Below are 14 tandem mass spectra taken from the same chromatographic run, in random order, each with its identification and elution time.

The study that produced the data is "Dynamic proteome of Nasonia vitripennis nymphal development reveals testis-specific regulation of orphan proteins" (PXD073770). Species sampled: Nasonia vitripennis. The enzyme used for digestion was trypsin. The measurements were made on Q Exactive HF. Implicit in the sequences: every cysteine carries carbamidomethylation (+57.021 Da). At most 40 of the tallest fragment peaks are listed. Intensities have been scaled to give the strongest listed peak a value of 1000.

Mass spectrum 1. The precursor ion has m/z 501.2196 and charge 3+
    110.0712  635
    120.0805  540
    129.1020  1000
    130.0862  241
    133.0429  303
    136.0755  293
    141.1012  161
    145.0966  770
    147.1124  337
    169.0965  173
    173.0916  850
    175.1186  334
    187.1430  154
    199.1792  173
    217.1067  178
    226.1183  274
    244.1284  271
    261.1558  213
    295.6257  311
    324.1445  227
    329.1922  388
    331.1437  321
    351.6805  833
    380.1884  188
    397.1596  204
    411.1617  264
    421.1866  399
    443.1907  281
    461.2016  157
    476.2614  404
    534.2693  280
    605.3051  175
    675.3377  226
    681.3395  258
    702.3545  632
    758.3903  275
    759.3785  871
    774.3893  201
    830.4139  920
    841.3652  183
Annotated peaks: 110.0712 = immonium H | 120.0805 = immonium F | 129.1020 = y1-H2O | 130.0862 = y1-NH3 | 133.0429 = immonium C(cam) | 147.1124 = y1 | 244.1284 = y2-NH3 | 261.1558 = y2 | 295.6257 = b4²⁺ | 324.1445 = b2 | 331.1437 = b5²⁺ | 411.1617 = b6²⁺ | 421.1866 = y3 | 443.1907 = b3-H2O | 461.2016 = b3 | 534.2693 = y4 | 681.3395 = y5 | 841.3652 = y6
Candidate: HWHEACFLCNK
Probability: 0.99
RT (min): 32.7

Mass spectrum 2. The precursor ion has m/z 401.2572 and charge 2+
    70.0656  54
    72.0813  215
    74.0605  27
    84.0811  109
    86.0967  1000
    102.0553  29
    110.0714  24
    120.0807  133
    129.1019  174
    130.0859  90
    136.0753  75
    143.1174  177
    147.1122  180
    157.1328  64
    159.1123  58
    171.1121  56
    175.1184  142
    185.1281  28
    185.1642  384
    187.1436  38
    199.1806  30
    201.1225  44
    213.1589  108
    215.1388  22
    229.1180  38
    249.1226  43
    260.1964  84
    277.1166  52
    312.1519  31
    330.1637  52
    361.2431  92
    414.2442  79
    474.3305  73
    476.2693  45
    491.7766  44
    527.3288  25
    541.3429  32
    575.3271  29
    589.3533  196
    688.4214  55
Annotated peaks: 72.0813 = immonium V | 74.0605 = immonium T | 84.0811 = immonium K-NH3 | 86.0967 = immonium L/I | 129.1019 = y1-H2O | 130.0859 = y1-NH3 | 147.1122 = y1 | 185.1642 = a2 | 187.1436 = internal TL-CO | 201.1225 = internal ID-CO | 213.1589 = b2 | 215.1388 = internal TL | 229.1180 = internal ID | 260.1964 = y2 | 312.1519 = internal IDT-H2O | 330.1637 = internal IDT | 361.2431 = y3 | 476.2693 = y4 | 589.3533 = y5 | 688.4214 = y6
Candidate: IVIDTLK
Probability: 0.95
RT (min): 43.8

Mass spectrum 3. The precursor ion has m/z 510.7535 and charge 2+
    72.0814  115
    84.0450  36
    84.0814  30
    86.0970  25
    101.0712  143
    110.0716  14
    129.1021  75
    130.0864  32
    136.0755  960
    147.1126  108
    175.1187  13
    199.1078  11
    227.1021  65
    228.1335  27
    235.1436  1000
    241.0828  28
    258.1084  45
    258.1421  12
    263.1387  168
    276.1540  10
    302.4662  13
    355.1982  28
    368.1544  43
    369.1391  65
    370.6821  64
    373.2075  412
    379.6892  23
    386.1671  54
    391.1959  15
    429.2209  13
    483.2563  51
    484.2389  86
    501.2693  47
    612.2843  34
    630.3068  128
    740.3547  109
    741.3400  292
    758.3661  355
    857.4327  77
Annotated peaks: 72.0814 = immonium V | 84.0450 = immonium E-H2O | 84.0814 = immonium K-NH3 | 101.0712 = immonium Q | 129.1021 = y1-H2O | 130.0864 = y1-NH3 | 136.0755 = immonium Y | 147.1126 = y1 | 199.1078 = internal PE-CO | 227.1021 = internal PE | 228.1335 = internal VQ | 235.1436 = a2 | 258.1084 = internal QE | 258.1421 = y2-H2O | 263.1387 = b2 | 276.1540 = y2 | 355.1982 = y3-H2O | 368.1544 = internal QEQ-H2O | 370.6821 = y6-H2O²⁺ | 373.2075 = y3 | 379.6892 = y6²⁺ | 386.1671 = internal QEQ | 391.1959 = b3 | 429.2209 = y7²⁺ | 483.2563 = y4-H2O | 484.2389 = y4-NH3 | 501.2693 = y4 | 630.3068 = y5 | 740.3547 = y6-H2O | 741.3400 = y6-NH3 | 758.3661 = y6 | 857.4327 = y7
Candidate: YVQEQPEK
Probability: 0.99
RT (min): 13.2

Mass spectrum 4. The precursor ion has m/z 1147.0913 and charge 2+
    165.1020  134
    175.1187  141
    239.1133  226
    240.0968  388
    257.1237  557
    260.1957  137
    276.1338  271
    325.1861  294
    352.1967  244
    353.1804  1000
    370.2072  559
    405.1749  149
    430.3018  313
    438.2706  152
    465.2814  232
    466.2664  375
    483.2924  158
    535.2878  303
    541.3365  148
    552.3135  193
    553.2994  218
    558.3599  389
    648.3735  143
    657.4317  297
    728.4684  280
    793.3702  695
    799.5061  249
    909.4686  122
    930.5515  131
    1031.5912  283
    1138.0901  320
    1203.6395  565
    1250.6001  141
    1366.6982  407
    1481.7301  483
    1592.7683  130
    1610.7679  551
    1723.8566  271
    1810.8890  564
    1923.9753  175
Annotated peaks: 239.1133 = b2-H2O | 240.0968 = b2-NH3 | 257.1237 = b2 | 260.1957 = y2 | 352.1967 = b3-H2O | 353.1804 = b3-NH3 | 370.2072 = b3 | 430.3018 = y4 | 465.2814 = b4-H2O | 466.2664 = b4-NH3 | 483.2924 = b4 | 541.3365 = y5-NH3 | 552.3135 = b5-H2O | 553.2994 = b5-NH3 | 558.3599 = y5 | 657.4317 = y6 | 728.4684 = y7 | 799.5061 = y8 | 909.4686 = b8-H2O | 930.5515 = y9 | 1031.5912 = y10 | 1138.0901 = p-H2O²⁺ | 1203.6395 = y12 | 1366.6982 = y13 | 1481.7301 = y14 | 1592.7683 = y15-H2O | 1610.7679 = y15 | 1723.8566 = y16 | 1810.8890 = y17 | 1923.9753 = y18
Candidate: QQLLSLEDYGDTMAAVQGLLK
Probability: 0.99
RT (min): 87.9

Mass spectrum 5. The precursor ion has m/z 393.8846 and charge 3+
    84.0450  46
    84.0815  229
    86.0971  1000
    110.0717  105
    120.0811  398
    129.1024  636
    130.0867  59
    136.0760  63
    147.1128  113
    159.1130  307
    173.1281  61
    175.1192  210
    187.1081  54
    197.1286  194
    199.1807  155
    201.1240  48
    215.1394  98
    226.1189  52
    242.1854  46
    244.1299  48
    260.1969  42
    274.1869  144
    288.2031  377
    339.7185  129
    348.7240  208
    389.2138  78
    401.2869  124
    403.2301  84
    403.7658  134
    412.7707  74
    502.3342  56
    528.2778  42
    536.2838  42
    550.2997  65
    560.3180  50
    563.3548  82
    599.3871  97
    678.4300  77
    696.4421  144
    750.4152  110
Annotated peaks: 84.0815 = immonium K-NH3 | 86.0971 = immonium L/I | 120.0811 = immonium F | 159.1130 = a2 | 173.1281 = internal SI-CO | 175.1192 = y1 | 187.1081 = b2 | 201.1240 = internal SI | 244.1299 = internal DK | 288.2031 = y2 | 389.2138 = b7²⁺ | 403.2301 = y3 | 550.2997 = y4 | 750.4152 = y6
Candidate: SVDKSIFDLR
Probability: 0.99
Probable second peptide in the scan: ELIKPPTILR, charge 3, m/z 393.92; its peaks: 401.2869 = y3 | 502.3342 = y4 | 599.3871 = y5 | 696.4421 = y6
RT (min): 53.2

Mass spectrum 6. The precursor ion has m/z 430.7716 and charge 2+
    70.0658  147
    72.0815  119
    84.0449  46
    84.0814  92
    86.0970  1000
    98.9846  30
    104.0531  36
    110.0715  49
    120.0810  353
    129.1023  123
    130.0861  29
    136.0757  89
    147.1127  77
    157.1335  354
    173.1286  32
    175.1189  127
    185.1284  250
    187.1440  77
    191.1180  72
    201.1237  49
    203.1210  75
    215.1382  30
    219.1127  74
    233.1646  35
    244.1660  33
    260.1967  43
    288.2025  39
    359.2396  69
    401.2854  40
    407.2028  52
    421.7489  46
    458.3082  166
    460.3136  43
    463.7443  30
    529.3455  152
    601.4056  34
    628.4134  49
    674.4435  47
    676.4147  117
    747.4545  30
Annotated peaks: 72.0815 = immonium V | 86.0970 = immonium L/I | 120.0810 = immonium F | 157.1335 = a2 | 175.1189 = y1 | 185.1284 = b2 | 191.1180 = internal AF-CO | 219.1127 = internal AF | 359.2396 = y3 | 458.3082 = y4 | 529.3455 = y5 | 676.4147 = y6 | 747.4545 = y7
Candidate: LAFAVIAR
Probability: 0.99
RT (min): 59.6

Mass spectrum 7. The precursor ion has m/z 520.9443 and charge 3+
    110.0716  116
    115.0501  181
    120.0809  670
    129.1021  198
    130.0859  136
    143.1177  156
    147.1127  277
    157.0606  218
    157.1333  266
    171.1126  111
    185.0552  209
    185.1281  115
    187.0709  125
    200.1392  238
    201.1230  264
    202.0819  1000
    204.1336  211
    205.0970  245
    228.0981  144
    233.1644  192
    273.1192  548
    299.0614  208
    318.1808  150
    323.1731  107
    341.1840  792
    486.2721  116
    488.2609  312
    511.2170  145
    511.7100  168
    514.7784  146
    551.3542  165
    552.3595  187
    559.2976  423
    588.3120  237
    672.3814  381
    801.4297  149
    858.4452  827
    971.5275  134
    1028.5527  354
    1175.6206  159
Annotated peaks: 110.0716 = immonium H | 120.0809 = immonium F | 129.1021 = y1-H2O | 130.0859 = y1-NH3 | 143.1177 = internal GL-CO | 147.1127 = y1 | 157.1333 = internal AI-CO | 171.1126 = internal GL | 185.0552 = b2-NH3 | 185.1281 = internal AI | 187.0709 = internal GE | 202.0819 = b2 | 204.1336 = y2 | 205.0970 = internal FG | 273.1192 = b3 | 318.1808 = internal IFG | 486.2721 = y9²⁺ | 488.2609 = y4 | 514.7784 = y10²⁺ | 559.2976 = y5 | 588.3120 = y11²⁺ | 672.3814 = y6 | 801.4297 = y7 | 858.4452 = y8 | 971.5275 = y9 | 1028.5527 = y10 | 1175.6206 = y11
Candidate: SNAIFGLGELAFHGK
Probability: 0.99
RT (min): 75.6

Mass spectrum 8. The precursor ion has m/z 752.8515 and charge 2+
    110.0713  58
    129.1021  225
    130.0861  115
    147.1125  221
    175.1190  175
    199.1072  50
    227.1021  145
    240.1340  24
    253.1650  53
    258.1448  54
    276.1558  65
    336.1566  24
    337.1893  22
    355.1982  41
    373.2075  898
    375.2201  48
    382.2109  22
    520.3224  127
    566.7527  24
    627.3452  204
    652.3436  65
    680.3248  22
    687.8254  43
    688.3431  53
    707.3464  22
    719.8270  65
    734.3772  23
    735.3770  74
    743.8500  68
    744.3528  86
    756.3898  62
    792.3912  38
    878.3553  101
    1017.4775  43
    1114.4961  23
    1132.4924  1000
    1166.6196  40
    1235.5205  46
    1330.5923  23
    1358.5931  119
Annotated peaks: 129.1021 = y1-H2O | 130.0861 = y1-NH3 | 147.1125 = y1 | 199.1072 = internal PE-CO | 227.1021 = internal PE | 253.1650 = b2-NH3 | 258.1448 = y2-H2O | 276.1558 = y2 | 355.1982 = y3-H2O | 373.2075 = y3 | 382.2109 = b3-NH3 | 566.7527 = b9²⁺ | 627.3452 = b5 | 743.8500 = p-H2O²⁺ | 744.3528 = p-H2O²⁺ iso1 | 756.3898 = b6 | 878.3553 = y7 | 1017.4775 = b8 | 1114.4961 = b9-H2O | 1132.4924 = b9 | 1235.5205 = y10 | 1330.5923 = a11 | 1358.5931 = b11
Candidate: LREIDECTDPEK
Probability: 0.99
RT (min): 24.0

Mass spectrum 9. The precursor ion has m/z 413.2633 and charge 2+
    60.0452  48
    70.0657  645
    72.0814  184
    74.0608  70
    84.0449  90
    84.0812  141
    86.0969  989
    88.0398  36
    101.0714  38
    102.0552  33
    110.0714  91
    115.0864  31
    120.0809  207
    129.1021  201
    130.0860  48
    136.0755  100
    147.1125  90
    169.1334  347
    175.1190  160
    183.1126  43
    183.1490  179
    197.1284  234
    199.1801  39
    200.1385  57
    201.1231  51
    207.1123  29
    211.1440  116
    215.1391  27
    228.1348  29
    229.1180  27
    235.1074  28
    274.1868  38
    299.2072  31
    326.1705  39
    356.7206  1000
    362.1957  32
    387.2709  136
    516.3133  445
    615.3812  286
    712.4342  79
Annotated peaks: 70.0657 = immonium P | 72.0814 = immonium V | 84.0449 = immonium E-H2O | 86.0969 = immonium L/I | 102.0552 = immonium E | 169.1334 = internal PV-CO | 175.1190 = y1 | 183.1490 = a2 | 197.1284 = internal PV | 201.1231 = internal VE-CO | 211.1440 = b2 | 229.1180 = internal VE | 274.1868 = y2 | 326.1705 = internal PVE | 356.7206 = y6²⁺ | 387.2709 = y3 | 516.3133 = y4 | 615.3812 = y5 | 712.4342 = y6
Candidate: LPVELVR
Probability: 0.99
RT (min): 49.2

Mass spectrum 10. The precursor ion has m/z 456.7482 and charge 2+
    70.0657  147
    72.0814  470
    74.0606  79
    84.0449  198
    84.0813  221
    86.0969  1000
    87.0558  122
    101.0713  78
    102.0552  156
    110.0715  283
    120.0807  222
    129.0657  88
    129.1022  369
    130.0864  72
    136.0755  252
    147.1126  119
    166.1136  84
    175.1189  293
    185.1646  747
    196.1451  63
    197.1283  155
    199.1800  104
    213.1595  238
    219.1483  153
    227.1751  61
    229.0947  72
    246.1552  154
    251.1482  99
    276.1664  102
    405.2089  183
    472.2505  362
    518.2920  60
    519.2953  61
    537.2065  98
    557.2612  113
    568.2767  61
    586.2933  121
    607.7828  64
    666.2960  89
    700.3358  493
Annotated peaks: 70.0657 = immonium P | 72.0814 = immonium V | 84.0449 = immonium E-H2O | 86.0969 = immonium L/I | 87.0558 = immonium N | 102.0552 = immonium E | 175.1189 = y1 | 185.1646 = a2 | 213.1595 = b2 | 229.0947 = internal NN | 246.1552 = y2 | 472.2505 = y4 | 568.2767 = y5-H2O | 586.2933 = y5 | 700.3358 = y6
Candidate: LVNNPEAR
Probability: 0.99
RT (min): 16.2

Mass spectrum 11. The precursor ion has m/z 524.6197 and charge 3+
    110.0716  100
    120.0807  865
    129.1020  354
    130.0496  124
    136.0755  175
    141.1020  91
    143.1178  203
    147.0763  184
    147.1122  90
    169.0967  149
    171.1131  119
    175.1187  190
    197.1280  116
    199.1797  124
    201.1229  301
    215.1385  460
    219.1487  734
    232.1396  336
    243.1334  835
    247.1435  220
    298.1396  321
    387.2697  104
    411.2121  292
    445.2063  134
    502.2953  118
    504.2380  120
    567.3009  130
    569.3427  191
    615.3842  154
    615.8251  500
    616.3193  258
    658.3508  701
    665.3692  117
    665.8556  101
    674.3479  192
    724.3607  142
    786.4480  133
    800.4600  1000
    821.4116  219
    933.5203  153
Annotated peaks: 120.0807 = immonium F | 141.1020 = internal PA-CO | 169.0967 = internal PA | 175.1187 = y1 | 197.1280 = internal VP | 215.1385 = a2 | 232.1396 = y2 | 243.1334 = b2 | 298.1396 = internal PAE | 445.2063 = internal PAEF | 567.3009 = y10²⁺ | 615.8251 = y11²⁺ | 658.3508 = y6 | 665.3692 = y12²⁺ | 786.4480 = y7 | 933.5203 = y8
Candidate: LEVPAEFKPTLDGR
Probability: 0.99
RT (min): 60.9

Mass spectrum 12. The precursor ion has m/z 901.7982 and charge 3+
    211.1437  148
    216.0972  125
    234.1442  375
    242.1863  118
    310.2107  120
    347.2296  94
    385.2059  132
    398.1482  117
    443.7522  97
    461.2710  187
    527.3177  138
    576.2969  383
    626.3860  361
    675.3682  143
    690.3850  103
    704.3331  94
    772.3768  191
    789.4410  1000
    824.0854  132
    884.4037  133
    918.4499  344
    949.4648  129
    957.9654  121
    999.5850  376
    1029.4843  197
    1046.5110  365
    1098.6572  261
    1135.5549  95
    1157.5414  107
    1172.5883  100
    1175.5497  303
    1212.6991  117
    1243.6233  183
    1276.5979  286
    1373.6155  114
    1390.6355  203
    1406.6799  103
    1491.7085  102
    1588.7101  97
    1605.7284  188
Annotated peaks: 211.1437 = internal PI | 216.0972 = internal NT | 234.1442 = y2 | 242.1863 = b2 | 310.2107 = internal PIV | 347.2296 = y3 | 385.2059 = internal ADVV | 443.7522 = b8²⁺ | 461.2710 = y4 | 527.3177 = b5 | 576.2969 = y5 | 626.3860 = b6 | 675.3682 = y6 | 772.3768 = y7-NH3 | 789.4410 = b7 | 918.4499 = y8 | 957.9654 = y17²⁺ | 999.5850 = b9 | 1029.4843 = y9-NH3 | 1046.5110 = y9 | 1098.6572 = b10 | 1157.5414 = y10-H2O | 1175.5497 = y10 | 1212.6991 = b11 | 1276.5979 = y11 | 1373.6155 = y12-NH3 | 1390.6355 = y12 | 1588.7101 = y14-NH3 | 1605.7284 = y14
Candidate: LKADVVYPIVNTNTEQENVDNISK
Probability: 0.99
RT (min): 60.4

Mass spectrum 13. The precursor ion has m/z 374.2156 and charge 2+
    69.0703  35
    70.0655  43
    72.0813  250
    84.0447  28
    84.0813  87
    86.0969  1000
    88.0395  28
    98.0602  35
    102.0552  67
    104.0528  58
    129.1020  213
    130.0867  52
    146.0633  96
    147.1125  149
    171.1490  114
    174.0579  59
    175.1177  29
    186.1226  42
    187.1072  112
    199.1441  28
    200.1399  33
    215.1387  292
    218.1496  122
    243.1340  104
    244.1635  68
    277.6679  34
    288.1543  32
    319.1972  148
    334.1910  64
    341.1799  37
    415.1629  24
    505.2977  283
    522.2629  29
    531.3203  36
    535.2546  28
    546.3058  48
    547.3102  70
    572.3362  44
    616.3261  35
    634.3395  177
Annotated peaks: 72.0813 = immonium V | 84.0447 = immonium E-H2O | 84.0813 = immonium K-NH3 | 86.0969 = immonium L/I | 102.0552 = immonium E | 129.1020 = y1-H2O | 130.0867 = y1-NH3 | 147.1125 = y1 | 187.1072 = internal SV | 200.1399 = y2-H2O | 215.1387 = a2 | 218.1496 = y2 | 243.1340 = b2 | 288.1543 = internal SVT | 319.1972 = y3 | 505.2977 = y5 | 616.3261 = y6-H2O | 634.3395 = y6
Candidate: IESVTAK
Probability: 0.98
RT (min): 14.2

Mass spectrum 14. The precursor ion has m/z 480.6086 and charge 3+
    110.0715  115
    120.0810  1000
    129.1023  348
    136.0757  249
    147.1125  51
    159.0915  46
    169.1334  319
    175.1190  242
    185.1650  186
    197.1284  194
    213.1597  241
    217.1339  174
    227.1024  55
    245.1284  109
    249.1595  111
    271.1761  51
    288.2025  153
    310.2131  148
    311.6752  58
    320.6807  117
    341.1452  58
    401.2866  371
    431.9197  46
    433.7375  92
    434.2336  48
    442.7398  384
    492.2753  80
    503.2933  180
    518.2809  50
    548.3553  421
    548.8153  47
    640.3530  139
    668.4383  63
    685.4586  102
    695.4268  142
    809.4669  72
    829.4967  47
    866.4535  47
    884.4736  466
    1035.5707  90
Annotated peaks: 110.0715 = immonium H | 120.0810 = immonium F | 169.1334 = internal PV-CO | 175.1190 = y1 | 185.1650 = internal VL-CO | 197.1284 = internal PV | 213.1597 = internal VL | 217.1339 = a2 | 245.1284 = b2 | 310.2131 = internal PVL | 311.6752 = y5-H2O²⁺ | 320.6807 = y5²⁺ | 433.7375 = y7-H2O²⁺ | 442.7398 = y7²⁺ | 492.2753 = y8²⁺ | 503.2933 = y4 | 548.8153 = y9²⁺ | 640.3530 = y5 | 884.4736 = y7
Candidate: FPVLVPFHTLNR
Probability: 0.98
Probable second peptide in the scan: IKYPENFFLLR, charge 3, m/z 480.61; its peaks: 288.2025 = y2 | 401.2866 = y3 | 548.3553 = y4 | 695.4268 = y5 | 809.4669 = y6
RT (min): 72.8